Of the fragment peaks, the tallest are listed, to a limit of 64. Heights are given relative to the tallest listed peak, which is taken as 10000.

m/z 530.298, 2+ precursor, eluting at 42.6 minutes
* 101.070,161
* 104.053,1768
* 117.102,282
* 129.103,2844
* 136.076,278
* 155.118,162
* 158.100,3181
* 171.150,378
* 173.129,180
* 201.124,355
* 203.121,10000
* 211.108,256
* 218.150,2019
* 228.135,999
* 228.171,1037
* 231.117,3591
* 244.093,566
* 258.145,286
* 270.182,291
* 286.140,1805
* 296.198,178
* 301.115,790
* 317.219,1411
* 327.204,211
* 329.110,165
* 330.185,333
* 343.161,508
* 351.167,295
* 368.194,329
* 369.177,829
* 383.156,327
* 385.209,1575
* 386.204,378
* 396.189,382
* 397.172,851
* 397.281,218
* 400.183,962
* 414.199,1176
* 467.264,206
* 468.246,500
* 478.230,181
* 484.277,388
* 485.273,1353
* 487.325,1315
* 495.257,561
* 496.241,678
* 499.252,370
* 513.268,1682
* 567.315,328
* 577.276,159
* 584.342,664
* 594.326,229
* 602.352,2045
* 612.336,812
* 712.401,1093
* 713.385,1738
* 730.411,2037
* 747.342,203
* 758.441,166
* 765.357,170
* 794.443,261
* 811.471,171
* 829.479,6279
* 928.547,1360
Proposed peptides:
* MVVQDGIVKA [almost certain]
Formula: C46H82N12O14S
Monoisotopic mass: 1058.5794 Da
Matched intensity: 70%
Species: Homo sapiens
Residues the ladder does not order: G6-I7, K9-A10
Labelled peaks:
- 203.121: a2
- 829.479: y8
- 231.117: b2
- 602.352: y6
- 730.411: y7
- 218.150: y2
- 286.140: internal DGI
- 104.053: Imm-M
- 713.385: y7-NH3
- 385.209: internal DGIV
- 317.219: y3
- 928.547: y9
- 487.325: y5
- 414.199: internal QDGI
- 712.401: y7-H2O
- 228.171: internal VK
- 228.135: internal VQ
- 400.183: internal VQDG
- 301.115: internal QDG
- 584.342: y6-H2O
- 244.093: internal QD
- 343.161: internal VQD
- 201.124: y2-NH3
- 330.185: b3
- 270.182: internal GIV
- 327.204: internal VVQ
- 811.471: y8-H2O
- 101.070: Imm-Q

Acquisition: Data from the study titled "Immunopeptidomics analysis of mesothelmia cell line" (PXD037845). The sample is from Homo sapiens. Proteolytic digestion was not part of the sample preparation. Acquired on Orbitrap Fusion.